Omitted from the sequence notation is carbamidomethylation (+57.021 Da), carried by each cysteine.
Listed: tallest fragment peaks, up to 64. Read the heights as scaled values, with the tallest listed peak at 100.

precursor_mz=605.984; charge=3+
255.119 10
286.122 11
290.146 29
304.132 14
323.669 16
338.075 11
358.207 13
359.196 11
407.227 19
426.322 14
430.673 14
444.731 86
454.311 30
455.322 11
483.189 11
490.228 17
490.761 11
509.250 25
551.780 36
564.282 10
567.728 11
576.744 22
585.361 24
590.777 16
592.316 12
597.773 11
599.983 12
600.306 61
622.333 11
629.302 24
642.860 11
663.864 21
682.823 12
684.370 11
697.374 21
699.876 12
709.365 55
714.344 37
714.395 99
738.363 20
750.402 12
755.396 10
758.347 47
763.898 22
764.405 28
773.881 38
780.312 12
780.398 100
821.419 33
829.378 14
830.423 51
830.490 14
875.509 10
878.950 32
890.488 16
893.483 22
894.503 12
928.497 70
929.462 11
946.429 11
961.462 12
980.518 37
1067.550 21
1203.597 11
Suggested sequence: RIAIMEVDLERAEDR
Assignment confidence: very high, 99%
Not ruled out: none in contention
Molecular formula: C75H130N24O26S | Intensity explained: 52% | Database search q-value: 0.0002 | Observed mass: 1814.930 Da | Order taken from the database: V7-D8, L9-E10, A12-E13
Assigned peaks: {"290.15": "y2 +DR", "490.23": "y4 +AE", "323.67": "y5^2+ +R", "444.73": "y7^2+ +LE", "551.78": "y9^2+ +VD", "738.36": "y12^2+ +IME", "773.88": "y13^2+ +A", "830.42": "y14^2+ +I", "454.31": "b4", "585.36": "b5 +M", "714.40": "b6 +E", "928.50": "b8 +VD", "663.86": "b11^2+ +LER", "763.90": "b13^2+ +AE", "821.42": "b14^2+ +D", "629.30": "y5-NH3", "758.35": "y6-NH3", "697.37": "b6-NH3", "755.40": "b13-NH3^2+", "426.32": "a4", "599.98": "prec-H2O^3+", "600.31": "prec-NH3^3+", "764.41": "b13^2+ isotope"}

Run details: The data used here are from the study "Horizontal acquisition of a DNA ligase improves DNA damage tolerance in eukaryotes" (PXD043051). Source organism: Adineta vaga. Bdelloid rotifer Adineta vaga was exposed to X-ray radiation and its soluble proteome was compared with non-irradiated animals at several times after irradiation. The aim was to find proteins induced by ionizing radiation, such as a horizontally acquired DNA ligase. Proteolysis: trypsin. What were the spectra measured on? timsTOF Pro.